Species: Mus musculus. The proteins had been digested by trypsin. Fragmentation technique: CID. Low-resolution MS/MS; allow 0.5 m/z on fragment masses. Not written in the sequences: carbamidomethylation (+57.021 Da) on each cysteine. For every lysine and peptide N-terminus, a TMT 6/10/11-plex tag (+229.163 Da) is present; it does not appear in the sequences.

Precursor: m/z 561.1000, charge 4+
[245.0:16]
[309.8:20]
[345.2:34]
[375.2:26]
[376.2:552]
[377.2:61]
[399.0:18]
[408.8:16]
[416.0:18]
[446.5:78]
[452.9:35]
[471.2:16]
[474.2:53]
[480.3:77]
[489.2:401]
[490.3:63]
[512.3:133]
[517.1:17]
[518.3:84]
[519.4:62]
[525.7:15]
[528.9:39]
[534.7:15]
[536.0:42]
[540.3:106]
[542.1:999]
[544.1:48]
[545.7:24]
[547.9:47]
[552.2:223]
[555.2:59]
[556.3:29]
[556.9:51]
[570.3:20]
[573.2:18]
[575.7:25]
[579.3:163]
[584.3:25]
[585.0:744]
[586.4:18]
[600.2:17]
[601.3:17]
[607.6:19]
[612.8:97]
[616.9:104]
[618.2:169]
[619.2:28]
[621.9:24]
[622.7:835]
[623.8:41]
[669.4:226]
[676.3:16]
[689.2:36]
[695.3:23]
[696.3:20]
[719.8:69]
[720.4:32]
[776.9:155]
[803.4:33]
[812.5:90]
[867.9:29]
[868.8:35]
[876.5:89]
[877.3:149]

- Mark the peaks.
  376.2 is y(1) +K, 489.2 is y(2) +L, 618.2 is y(3) +E, 803.4 is y(5) +NA, 622.7 is y(9)²⁺, 612.8 is b(7)²⁺, 669.4 is b(8)²⁺ +L, 776.9 is b(10)²⁺ +TN, 812.5 is b(11)²⁺ +A, 877.3 is b(12)²⁺ +E, 377.2 is y(1) isotope, 490.3 is y(2) isotope, 619.2 is y(3) isotope

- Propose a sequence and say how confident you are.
  KGEQPLLLTNAELK
Reliability: very high, 99%

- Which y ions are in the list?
  y1, y2, y3, y5 and y9.

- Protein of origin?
  Solute carrier family 22 member 23 (Slc22a23, Q3UHH2), residues 649 to 662.

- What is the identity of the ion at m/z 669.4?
  m/z: 669.4 | Ion: b(8)²⁺ | Description: the first 8 residues (KGEQPLLL), charge 2+